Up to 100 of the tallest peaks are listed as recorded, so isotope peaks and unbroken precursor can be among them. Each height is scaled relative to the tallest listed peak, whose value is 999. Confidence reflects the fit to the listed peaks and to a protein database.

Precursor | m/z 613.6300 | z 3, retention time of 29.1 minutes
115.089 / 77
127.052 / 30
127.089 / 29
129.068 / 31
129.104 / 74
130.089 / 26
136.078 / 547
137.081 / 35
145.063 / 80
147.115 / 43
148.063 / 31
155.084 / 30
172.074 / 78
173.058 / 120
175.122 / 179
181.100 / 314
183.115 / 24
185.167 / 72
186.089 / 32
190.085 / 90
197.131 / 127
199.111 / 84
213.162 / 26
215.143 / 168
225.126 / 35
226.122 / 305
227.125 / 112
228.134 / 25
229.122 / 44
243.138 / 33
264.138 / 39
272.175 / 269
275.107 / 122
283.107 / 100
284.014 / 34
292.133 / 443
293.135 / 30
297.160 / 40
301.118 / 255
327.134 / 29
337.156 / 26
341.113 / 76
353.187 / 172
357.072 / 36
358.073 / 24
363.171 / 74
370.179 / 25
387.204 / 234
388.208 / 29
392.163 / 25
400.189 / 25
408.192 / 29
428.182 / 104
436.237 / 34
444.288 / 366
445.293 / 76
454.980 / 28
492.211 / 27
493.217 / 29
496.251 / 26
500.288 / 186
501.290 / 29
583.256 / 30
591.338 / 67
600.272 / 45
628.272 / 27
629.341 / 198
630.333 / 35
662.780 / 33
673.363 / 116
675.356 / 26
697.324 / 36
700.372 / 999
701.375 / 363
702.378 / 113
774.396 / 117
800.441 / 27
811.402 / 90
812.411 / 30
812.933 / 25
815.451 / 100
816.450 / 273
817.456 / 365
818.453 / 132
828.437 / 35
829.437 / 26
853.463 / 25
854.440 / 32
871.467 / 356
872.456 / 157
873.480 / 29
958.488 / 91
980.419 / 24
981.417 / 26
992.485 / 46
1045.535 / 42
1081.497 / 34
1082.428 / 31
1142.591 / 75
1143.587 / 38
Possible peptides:
#1 ELQGDGPPSSPTNDPTVK: 0.90
Mods: none
Calculated monoisotopic mass: 1837.8694 Da
Precursor error: -0.7 ppm
Matched intensity: 18%
Cleavages seen: 9 of 17
Protein's organism: Homo sapiens
Order not shown by the fragments: E1-L2, Q3-G6, P11-T12, N13-D14, P15-V17
Marked peaks: 444.288 -> y(4), 871.467 -> y(8), 353.187 -> b(3)-H2O, 215.143 -> a(2), 673.363 -> y(6), 958.488 -> y(9), 445.293 -> y(4) isotope, 1142.591 -> y(11), 129.104 -> y(1)-H2O, 600.272 -> b(6), 147.115 -> y(1), 1045.535 -> y(10), 1143.587 -> y(11) isotope, 697.324 -> b(7), 225.126 -> b(2)-H2O, 436.237 -> y(8)(2+), 243.138 -> b(2), 854.440 -> y(8)-NH3, 130.089 -> y(1)-NH3, 853.463 -> y(8)-H2O

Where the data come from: Sample from Homo sapiens. Digestion was done with trypsin. Fragmentation used: HCD.